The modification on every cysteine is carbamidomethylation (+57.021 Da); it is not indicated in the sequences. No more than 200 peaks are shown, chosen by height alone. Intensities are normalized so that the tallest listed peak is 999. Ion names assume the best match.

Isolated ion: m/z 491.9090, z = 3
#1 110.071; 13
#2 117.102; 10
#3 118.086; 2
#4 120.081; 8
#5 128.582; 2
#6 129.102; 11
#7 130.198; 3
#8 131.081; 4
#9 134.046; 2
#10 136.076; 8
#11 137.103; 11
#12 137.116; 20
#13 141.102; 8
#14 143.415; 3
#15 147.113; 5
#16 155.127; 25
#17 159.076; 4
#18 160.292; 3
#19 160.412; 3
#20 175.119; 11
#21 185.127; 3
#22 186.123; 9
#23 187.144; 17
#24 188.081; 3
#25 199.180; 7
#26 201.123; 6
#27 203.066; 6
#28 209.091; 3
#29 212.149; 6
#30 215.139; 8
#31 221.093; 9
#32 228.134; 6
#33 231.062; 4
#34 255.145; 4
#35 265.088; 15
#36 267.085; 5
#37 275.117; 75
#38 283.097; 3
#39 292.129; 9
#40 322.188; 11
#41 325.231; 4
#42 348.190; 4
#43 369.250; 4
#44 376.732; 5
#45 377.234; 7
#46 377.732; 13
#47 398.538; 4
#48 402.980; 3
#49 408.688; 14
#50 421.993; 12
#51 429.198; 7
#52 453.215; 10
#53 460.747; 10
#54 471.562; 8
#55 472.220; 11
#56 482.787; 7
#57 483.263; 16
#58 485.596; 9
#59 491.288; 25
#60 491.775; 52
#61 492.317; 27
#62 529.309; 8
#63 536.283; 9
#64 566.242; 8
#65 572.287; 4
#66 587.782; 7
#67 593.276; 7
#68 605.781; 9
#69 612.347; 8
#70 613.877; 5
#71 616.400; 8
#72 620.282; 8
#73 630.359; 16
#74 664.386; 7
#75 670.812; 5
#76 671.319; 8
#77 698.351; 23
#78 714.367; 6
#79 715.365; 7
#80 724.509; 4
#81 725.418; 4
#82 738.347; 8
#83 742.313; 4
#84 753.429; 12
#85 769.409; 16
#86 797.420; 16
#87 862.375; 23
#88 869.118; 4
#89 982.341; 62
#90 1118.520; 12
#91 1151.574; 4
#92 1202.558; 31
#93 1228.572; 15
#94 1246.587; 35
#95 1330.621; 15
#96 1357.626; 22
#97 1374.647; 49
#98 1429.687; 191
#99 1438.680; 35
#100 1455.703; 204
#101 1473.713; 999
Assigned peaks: y1 +R = 175.12; y5 = 529.31; y6 +T = 630.36; y10 = 1118.52; y11 +Q = 1246.59; y12 +Q = 1374.65; b2 +VQ = 228.13; b11 = 1202.56; y2-NH3 = 255.15; y6-H2O = 612.35; y11-H2O = 1228.57; y12-NH3 = 1357.63; precursor = 1473.71; Imm-H = 110.07
Peptide candidates:
  VQQAELHTGSLPR, carrying a calcium ion in place of two protons (+37.947 Da) at an undetermined site: possible, 40%

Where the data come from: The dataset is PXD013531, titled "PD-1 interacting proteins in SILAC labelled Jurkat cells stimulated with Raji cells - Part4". Sampled organism(s): Homo sapiens. Conditions of this sample: strain: Jurkat T cells with heavy-labelled Raji B cells; material: PD-1-OST affinity-purified complexes from cell lysate; extract: Strep-Tactin affinity purification. The digestion used trypsin. The measurements were made on Orbitrap Fusion Lumos. Fragment m/z values are singly charged equivalents where a charge could be assigned, and as recorded otherwise.